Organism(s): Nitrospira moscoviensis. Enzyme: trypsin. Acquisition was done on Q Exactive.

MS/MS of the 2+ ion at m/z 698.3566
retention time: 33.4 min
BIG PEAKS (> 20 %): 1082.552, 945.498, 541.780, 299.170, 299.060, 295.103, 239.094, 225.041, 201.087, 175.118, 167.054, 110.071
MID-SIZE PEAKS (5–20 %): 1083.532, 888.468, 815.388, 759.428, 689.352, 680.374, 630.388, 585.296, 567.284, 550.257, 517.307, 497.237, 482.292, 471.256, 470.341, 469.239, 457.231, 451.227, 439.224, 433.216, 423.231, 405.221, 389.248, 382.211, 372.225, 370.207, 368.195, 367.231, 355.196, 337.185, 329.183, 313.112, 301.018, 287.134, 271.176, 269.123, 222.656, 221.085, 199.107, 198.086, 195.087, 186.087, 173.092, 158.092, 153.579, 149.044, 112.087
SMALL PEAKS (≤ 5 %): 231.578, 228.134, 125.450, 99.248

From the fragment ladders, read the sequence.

The precursor is at m/z 698.3566, its charge is 2+, and its neutral mass is 1394.699 Da.

y series, read from the C-terminus, beginning at water plus a proton (19.018):
y1 175.118: +156.100 = R
y3 389.248: +214.130 = a gap that could be L/I + T
y4 517.307: +128.059 = Q
y5 630.388: +113.081 = L/I
y6 759.428: +129.040 = E
y7 888.468: +129.040 = E
y8 945.498: +57.030 = G
y9 1082.552: +137.054 = H
Beyond the last y ion, up to the whole peptide (MH+): 313.15 = residues left unassigned

b series, read from the N-terminus, beginning at a proton (1.007):
b2 201.087: +200.080 = a gap that could be A + E, or C + P
b4 451.227: +250.140 = a gap that could be H + L/I

Joining the ladders at b 201.087 and y 1082.552: 113.07 = L/I

So far the sequence reads {200.080}LHGEELQ{214.130}R, with masses in place of the unread parts. Mass does not tell L from I, so L stands for either.

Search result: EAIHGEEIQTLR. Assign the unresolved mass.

200.080 = EA (calculated 200.080)
214.130 = TL (calculated 214.132)
Total: 1394.715 Da calculated, 1394.699 Da from the precursor.

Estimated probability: 90%
Marked peaks: 110.071 [imm H], 112.087 [imm R-NH3], 158.092 [y1-NH3], 173.092 [a2], 175.118 [y1], 195.087 [int. HG], 201.087 [b2], 271.176 [y2-NH3], 372.225 [y3-NH3], 389.248 [y3], 423.231 [a4], 433.216 [b4-H2O], 451.227 [b4], 517.307 [y4], 541.780 [y9²⁺], 630.388 [y5], 689.352 [parent-H2O²⁺], 759.428 [y6], 888.468 [y7], 945.498 [y8], 1082.552 [y9]